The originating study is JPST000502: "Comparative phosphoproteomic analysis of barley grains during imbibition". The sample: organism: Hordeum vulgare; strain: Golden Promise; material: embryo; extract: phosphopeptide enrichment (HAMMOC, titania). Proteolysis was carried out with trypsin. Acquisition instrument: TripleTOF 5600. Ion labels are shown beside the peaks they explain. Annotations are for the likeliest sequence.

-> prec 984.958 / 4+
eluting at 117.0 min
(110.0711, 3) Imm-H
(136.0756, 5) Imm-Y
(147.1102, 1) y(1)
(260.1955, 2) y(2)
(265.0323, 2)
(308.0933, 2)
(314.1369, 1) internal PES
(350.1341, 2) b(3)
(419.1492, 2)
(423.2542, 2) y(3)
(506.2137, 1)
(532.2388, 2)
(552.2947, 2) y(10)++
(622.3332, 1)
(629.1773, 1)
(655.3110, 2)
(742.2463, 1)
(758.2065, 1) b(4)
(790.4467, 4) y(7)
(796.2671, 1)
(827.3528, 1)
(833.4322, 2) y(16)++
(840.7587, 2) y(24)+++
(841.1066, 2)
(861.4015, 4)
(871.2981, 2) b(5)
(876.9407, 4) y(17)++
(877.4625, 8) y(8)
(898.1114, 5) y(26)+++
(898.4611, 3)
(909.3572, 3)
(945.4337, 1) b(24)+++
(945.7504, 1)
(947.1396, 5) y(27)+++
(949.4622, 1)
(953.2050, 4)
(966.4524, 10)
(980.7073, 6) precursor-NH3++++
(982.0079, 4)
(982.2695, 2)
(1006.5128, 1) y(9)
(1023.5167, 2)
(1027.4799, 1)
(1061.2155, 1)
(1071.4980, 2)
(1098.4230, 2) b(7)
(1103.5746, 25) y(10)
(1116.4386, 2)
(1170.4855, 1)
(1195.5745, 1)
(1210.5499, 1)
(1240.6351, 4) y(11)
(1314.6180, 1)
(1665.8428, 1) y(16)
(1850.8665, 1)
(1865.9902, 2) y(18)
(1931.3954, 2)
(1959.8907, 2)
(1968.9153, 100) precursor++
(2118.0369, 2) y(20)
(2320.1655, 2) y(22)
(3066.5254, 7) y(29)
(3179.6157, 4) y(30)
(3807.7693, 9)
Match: DAYC(gsh)LLNFGDSITTDHISPAGSIHPESPAAQYLK
Est. probability: 0.90
Molecular formula: C171H258N44O59S2
Calculated mass: 3935.7982 Da
Cleavages seen: 19 of 33
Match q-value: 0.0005